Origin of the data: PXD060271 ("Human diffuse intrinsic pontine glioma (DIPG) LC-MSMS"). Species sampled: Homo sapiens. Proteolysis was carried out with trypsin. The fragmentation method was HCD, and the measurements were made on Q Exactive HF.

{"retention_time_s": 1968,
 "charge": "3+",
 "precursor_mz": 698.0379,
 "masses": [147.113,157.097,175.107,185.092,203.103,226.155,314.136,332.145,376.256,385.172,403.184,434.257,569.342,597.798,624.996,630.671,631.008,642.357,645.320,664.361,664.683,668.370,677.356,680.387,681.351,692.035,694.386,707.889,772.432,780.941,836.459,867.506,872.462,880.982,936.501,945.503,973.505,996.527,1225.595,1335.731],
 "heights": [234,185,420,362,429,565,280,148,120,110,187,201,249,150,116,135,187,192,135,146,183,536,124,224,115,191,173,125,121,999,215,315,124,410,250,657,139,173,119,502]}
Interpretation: TTEAEPKPLEEPKHETKK
Confidence in the match: firm, 99%
Error: +3.4 ppm | Cleavages seen: 9 of 17 | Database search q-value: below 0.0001 | Taxon: Homo sapiens | Neutral mass: 2091.092 Da | Residues whose order the peaks leave open: P6-K7, P8-E11, P12-K13, H14-E15, T16-K17
Peak identities:
y1	147.113
a2	175.107
b2-H2O	185.092
b2	203.103
PK internal	226.155
b3-H2O	314.136
b3	332.145
y3	376.256
b4-H2O	385.172
b4	403.184
y7++	434.257
y16+++	630.671
y16+++ isotope	631.008
y5	642.357
y11++	668.370
precursor-H2O+++	692.035
y13-NH3++	772.432
y13++	780.941
y14-H2O++	836.459
y7	867.506
y15-NH3++	872.462
y15++	880.982
y16-H2O++	936.501
y16++	945.503
b17++	973.505
b11	1225.595
y11	1335.731